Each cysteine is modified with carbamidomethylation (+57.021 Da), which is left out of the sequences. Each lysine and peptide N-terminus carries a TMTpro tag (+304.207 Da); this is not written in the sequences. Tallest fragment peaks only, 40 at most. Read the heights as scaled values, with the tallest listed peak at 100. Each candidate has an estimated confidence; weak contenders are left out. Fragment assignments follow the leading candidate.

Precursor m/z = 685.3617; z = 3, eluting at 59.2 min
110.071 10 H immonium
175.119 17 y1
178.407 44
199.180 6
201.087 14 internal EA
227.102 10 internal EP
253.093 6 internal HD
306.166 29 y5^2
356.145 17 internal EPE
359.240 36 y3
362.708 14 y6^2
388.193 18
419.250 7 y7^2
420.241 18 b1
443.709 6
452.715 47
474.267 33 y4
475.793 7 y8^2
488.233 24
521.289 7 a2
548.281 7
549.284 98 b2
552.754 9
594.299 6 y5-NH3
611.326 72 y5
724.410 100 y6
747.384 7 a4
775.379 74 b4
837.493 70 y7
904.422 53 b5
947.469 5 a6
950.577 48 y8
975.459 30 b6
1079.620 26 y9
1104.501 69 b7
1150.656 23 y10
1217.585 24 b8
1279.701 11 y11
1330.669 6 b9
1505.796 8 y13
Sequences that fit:
* DEPEEAELILHDALR: 0.99
Elemental formula: C83[13C]7H145N21[15N]2O31 | Calculated monoisotopic mass: 2053.0652 Da | Matched intensity: 86% | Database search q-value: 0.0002 | From protein: Tetratricopeptide repeat protein 19, mitochondrial (TTC19, Q6DKK2) | Protein positions: 110-124 | Order taken from the database: P3-E4, A13-L14

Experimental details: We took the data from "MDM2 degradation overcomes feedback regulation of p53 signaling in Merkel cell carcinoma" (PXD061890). The origin of the sample is Homo sapiens. The enzyme used for digestion was trypsin. The peptide ions were fragmented by HCD; the mass spectrometer was Orbitrap Fusion Lumos.